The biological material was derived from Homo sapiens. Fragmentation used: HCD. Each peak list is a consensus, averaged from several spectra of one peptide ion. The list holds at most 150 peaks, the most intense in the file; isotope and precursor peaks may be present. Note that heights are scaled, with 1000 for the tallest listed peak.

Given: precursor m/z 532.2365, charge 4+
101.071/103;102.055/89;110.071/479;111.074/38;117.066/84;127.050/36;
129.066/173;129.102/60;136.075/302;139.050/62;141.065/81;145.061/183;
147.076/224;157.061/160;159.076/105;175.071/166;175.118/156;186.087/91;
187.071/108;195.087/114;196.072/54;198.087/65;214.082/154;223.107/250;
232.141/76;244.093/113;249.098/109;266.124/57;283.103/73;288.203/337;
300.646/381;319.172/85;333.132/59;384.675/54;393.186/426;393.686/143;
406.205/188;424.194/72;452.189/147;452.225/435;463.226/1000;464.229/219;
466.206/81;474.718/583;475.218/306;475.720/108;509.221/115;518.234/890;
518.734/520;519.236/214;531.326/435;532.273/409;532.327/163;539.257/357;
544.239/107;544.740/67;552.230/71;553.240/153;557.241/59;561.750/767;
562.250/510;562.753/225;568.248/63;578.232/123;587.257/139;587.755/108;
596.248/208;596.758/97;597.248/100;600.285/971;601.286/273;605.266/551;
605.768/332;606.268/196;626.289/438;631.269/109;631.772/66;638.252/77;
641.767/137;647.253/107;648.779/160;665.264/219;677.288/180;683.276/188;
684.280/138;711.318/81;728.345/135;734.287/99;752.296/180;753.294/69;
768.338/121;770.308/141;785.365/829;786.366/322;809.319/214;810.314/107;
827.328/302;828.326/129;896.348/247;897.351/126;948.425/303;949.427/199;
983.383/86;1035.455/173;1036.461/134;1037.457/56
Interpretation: GERQGSSAGSSSSYGQHGSGSR (confidence 99%)
Modifications: none
Elemental formula: C81H128N32O36
Calculated mass: 2124.9169 Da
Share of listed intensity explained: 65%
Backbone bonds with an ion: 14 of 21
From protein: Hornerin (HRNR, Q86YZ3)
Residues: 504-525
Protein's organism: Homo sapiens
Matched peaks: imm. Q 101.071, imm. E 102.055, imm. H 110.071, imm. H 13C 111.074, GS-CO internal 117.066, GS-H2O internal 127.050, AG internal 129.066, imm. Y 136.075, GS internal 145.061, SS-CO internal 147.076, SS-H2O internal 157.061, a(2) 159.076, SS internal 175.071, y(1) 175.118, QG internal 186.087, b(2) 187.071, HG internal 195.087, QH internal 266.124, y(6)++ 300.646, y(3) 319.172, y(8)-NH3++ 384.675, y(8)++ 393.186, y(8)++ 13C 393.686, y(4) 406.205, y(5) 463.226, y(5) 13C 464.229, y(9)-NH3++ 466.206, y(9)++ 474.718, y(9)++ 13C 475.218, y(9)++ 13C2 475.720, y(10)++ 518.234, y(10)++ 13C 518.734, y(10)++ 13C2 519.236, y(11)-NH3++ 553.240, y(11)++ 561.750, y(11)++ 13C 562.250, y(11)++ 13C2 562.753, y(12)-NH3++ 596.758, y(6) 600.285, y(6) 13C 601.286, y(12)++ 605.266, y(12)++ 13C 605.768, y(12)++ 13C2 606.268, y(13)++ 648.779, y(14)++ 677.288, y(7)-NH3 711.318, y(7) 728.345, y(8)-NH3 768.338, y(8) 785.365, y(8) 13C 786.366, y(9) 948.425, y(9) 13C 949.427, y(10) 1035.455, y(10) 13C 1036.461, y(10) 13C2 1037.457